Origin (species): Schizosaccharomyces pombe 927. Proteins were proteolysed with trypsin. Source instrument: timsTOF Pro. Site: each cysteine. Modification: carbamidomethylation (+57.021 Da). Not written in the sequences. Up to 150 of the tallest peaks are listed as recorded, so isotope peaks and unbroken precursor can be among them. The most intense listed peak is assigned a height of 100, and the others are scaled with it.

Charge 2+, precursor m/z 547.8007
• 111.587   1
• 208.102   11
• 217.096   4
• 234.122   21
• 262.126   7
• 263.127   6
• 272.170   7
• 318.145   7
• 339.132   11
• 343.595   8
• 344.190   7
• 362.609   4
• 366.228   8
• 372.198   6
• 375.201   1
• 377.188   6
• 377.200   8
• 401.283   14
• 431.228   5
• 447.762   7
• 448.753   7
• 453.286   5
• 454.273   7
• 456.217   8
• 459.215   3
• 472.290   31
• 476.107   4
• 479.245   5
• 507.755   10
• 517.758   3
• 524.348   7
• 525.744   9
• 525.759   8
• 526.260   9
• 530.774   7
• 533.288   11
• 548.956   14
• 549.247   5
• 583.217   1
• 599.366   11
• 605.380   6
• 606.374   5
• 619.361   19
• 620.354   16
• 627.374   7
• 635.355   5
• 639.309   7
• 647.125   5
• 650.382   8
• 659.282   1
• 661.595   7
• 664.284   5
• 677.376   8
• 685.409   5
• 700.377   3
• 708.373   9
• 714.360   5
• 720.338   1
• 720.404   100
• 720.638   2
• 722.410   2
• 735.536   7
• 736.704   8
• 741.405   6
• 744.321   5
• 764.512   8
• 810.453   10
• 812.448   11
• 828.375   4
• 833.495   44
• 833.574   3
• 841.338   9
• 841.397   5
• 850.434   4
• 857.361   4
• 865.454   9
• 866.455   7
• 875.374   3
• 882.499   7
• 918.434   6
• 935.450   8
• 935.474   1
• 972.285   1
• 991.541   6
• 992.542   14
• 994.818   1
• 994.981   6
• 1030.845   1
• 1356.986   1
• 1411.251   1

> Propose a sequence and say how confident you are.
1) NFITFSIPR, probability 0.99

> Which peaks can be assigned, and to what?
272.170 y2; 472.290 y4; 619.361 y5; 720.404 y6; 833.495 y7; 375.201 b3; 454.273 y4-H2O; 459.215 b4-NH3; 234.122 a2

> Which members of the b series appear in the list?
b3.

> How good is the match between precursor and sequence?
Taking 547.8033 as the calculated m/z, the error equals -4.7 ppm.